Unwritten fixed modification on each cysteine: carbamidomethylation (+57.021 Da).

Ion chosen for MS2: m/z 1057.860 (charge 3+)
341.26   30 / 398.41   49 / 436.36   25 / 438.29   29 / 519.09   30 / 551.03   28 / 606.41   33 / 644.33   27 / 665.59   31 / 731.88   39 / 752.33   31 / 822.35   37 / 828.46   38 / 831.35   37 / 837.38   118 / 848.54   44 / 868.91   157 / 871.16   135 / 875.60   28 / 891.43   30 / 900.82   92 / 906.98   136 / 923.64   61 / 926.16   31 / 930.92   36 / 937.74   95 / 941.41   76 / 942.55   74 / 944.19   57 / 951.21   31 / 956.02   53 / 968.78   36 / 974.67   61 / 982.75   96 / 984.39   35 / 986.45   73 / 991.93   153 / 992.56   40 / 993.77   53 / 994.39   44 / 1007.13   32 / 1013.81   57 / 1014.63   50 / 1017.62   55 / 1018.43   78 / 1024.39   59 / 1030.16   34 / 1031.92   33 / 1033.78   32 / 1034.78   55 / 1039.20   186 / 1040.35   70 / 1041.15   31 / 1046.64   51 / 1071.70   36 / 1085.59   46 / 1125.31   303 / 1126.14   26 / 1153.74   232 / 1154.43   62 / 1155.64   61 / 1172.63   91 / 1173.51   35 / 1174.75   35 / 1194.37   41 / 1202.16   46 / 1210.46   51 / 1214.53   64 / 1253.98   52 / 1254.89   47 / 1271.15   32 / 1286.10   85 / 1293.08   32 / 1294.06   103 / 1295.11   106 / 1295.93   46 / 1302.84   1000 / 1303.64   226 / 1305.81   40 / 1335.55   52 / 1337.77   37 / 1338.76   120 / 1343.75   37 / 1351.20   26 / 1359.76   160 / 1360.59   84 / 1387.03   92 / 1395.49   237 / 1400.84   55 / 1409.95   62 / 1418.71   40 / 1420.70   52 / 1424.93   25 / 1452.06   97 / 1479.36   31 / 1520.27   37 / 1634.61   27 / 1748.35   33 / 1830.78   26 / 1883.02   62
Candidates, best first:
1. VVAIANPSNGPSTSQQSDYVAAISSLHSASGR: good, 90%
Matched intensity: 38% | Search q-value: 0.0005 | Observed mass: 3170.558 Da
Peak assignments: b5-H2O 436.36, b7 665.59, b8 752.33, b9-H2O 848.54, y27³⁺ 906.98, b10 923.64, y19²⁺ 982.75, y30³⁺ 991.93, y11 1085.59, y22²⁺ 1125.31, y23²⁺ 1153.74, y26-NH3²⁺ or y26-H2O²⁺ 1294.06, y26²⁺ 1302.84, y27²⁺ 1359.76, y28²⁺ 1395.49, y14 1418.71, y29²⁺ 1452.06

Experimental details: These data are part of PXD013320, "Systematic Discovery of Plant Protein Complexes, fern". Biological source: Ceratopteris richardii. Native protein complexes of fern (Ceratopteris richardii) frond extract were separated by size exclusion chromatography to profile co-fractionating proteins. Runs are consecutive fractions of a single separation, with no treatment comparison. Conditions of this sample: run type: fraction series; material: frond extract; extract: native extract, size exclusion chromatography. Protease for the digest: trypsin. Measurements were performed with Orbitrap Fusion as the instrument. Fragment masses are of low resolution, good to about 0.5 m/z.